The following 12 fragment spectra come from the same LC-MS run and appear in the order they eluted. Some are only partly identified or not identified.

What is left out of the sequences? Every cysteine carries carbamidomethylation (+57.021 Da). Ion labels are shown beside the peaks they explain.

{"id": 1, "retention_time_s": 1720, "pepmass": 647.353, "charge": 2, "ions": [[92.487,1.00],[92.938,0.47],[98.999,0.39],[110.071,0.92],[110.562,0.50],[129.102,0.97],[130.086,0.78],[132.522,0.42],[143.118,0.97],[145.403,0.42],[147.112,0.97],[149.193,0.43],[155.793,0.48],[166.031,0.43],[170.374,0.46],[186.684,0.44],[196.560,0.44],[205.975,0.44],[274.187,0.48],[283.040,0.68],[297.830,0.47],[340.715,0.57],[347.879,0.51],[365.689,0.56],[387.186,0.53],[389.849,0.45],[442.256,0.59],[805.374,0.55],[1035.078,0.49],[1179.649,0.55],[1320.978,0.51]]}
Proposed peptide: none found

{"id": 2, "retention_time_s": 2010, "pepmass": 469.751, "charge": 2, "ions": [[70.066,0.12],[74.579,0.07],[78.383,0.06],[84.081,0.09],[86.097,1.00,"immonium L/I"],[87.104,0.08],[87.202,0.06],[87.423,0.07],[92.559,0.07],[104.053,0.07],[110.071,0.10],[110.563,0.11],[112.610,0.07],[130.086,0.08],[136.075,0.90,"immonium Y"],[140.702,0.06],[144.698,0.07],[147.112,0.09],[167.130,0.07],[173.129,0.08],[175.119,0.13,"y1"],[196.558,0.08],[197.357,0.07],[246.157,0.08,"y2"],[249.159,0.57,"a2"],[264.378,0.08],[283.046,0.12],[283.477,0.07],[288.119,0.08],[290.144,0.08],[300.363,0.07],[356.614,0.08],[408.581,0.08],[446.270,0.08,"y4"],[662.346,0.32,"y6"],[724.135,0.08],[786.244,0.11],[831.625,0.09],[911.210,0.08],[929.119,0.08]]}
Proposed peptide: LYSESLAR
Assignment confidence: 65%

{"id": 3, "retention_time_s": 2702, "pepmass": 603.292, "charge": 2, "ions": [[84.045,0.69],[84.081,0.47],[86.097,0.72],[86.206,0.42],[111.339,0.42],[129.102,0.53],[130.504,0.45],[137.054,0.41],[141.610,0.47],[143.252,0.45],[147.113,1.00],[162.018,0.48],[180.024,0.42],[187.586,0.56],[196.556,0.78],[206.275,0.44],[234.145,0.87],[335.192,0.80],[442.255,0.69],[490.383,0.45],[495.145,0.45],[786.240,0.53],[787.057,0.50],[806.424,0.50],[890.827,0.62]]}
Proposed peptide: unknown

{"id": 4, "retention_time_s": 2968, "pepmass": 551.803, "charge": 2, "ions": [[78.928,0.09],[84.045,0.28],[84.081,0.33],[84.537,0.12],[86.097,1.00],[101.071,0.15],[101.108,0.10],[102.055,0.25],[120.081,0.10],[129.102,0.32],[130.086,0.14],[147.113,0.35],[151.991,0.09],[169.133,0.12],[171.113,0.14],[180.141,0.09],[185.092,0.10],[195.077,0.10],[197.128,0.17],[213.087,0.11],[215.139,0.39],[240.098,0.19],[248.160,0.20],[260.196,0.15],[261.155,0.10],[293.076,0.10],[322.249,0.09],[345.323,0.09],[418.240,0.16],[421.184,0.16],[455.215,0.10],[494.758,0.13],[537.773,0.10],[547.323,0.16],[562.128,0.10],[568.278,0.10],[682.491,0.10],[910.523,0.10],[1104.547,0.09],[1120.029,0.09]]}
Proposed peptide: no confident match

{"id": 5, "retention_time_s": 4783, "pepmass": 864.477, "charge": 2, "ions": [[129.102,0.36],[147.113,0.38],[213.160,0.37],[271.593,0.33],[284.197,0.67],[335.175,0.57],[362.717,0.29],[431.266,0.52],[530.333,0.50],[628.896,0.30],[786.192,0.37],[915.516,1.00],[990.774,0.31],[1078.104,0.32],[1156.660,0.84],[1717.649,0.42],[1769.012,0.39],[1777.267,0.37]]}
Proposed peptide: not identified

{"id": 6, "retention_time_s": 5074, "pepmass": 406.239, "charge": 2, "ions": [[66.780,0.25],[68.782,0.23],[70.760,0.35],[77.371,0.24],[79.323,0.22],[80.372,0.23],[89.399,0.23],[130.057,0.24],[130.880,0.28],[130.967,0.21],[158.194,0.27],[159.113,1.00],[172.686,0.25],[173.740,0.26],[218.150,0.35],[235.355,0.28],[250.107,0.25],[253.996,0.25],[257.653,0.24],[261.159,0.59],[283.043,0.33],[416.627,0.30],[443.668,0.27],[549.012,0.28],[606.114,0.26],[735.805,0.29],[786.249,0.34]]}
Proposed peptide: unidentified

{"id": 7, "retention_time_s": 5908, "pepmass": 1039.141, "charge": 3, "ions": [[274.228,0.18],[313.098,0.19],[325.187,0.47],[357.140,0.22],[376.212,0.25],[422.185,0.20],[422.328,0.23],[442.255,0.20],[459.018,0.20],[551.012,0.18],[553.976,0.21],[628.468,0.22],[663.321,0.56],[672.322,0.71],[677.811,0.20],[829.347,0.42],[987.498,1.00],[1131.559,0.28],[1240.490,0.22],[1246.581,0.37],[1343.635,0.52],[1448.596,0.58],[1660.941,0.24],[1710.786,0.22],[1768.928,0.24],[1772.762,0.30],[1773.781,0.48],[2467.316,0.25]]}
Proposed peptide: not identified

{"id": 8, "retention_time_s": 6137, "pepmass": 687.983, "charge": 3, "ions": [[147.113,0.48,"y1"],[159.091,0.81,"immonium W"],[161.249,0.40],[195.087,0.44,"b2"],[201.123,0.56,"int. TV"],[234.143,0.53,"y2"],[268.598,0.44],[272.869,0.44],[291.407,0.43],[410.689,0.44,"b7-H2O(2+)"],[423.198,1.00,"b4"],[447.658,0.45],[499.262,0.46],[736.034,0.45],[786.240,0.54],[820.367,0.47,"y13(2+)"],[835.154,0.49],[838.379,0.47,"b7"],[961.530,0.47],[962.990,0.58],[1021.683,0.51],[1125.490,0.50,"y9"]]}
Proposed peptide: HGEVWQTVCDTDWTLSK
Assignment confidence: 90%

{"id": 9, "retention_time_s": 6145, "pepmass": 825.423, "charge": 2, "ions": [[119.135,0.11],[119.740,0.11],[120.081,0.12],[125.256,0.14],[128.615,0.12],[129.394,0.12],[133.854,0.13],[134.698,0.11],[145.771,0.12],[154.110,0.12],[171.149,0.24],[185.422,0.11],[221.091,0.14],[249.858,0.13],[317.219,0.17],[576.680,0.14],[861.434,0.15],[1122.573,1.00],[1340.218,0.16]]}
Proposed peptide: unassigned

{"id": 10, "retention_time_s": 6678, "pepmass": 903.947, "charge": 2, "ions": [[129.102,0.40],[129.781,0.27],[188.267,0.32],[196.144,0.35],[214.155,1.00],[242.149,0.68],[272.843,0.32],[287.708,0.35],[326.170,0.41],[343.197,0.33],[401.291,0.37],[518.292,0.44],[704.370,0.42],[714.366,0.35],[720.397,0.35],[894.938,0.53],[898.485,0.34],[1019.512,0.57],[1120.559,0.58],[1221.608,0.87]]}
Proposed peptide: none found

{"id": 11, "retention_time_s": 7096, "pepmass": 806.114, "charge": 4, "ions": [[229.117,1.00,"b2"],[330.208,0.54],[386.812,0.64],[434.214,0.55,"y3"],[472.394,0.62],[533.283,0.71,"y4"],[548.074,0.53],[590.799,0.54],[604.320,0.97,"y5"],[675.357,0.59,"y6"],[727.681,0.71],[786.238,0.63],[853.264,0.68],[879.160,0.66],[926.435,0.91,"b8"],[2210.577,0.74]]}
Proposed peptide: VELFHDGQWGTVCDDRWGMQEAAVVCR
Assignment confidence: 60%

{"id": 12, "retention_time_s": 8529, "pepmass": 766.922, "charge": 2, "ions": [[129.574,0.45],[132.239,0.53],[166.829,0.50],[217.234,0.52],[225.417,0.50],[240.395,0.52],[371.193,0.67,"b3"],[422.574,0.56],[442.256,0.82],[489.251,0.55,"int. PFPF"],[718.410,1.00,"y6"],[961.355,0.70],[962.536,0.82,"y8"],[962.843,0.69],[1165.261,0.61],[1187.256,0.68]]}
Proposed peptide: IEQLSPFPFDLVK
Assignment confidence: 80%

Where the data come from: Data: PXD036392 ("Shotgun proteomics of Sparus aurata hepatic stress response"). Species sampled: Sparus aurata. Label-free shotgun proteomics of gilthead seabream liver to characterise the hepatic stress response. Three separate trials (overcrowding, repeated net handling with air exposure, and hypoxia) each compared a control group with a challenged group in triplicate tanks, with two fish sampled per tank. Conditions of this sample: material: liver; trial: net handling; time: 45 days. Digestion protease: trypsin. MS used: Q Exactive.